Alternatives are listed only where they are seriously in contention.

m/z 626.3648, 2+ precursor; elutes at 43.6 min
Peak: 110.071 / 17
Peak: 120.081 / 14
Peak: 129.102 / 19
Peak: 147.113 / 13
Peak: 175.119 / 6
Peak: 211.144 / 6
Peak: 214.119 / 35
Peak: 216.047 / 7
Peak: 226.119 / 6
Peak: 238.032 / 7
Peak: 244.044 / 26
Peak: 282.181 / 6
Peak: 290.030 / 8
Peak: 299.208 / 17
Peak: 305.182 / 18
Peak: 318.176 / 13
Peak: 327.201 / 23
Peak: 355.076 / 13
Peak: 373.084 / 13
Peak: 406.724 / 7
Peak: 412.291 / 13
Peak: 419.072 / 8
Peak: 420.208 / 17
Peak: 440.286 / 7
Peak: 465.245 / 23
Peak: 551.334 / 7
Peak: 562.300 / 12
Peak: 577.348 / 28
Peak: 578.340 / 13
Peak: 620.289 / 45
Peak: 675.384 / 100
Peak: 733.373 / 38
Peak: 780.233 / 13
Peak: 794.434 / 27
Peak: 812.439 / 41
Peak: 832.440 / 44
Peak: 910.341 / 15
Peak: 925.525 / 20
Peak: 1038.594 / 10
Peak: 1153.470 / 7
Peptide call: GGVLLHPIFGGGK, 99%
Modifications: none; Chemical formula: C59H94N16O14; Theoretical neutral mass: 1250.7135 Da; Intensity explained: 53%; Backbone bonds with an ion: 7 of 12; Organism: Homo sapiens; Measured neutral mass: 1250.715 Da; Order not fixed by the main ion series: G1-V3, P7-I8
Assignments:
y1	147.113
y4	318.176
y5	465.245
y7	675.384
y8	812.439
y8++	406.724
y9	925.525
y10	1038.594
b3	214.119
b4	327.201
b5	440.286
b6	577.348
y1-H2O	129.102
a4	299.208
a5	412.291
int PI	211.144
Imm-H	110.071
Imm-F	120.081

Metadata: Species of origin: Homo sapiens. The technique used to fragment the peptides was HCD.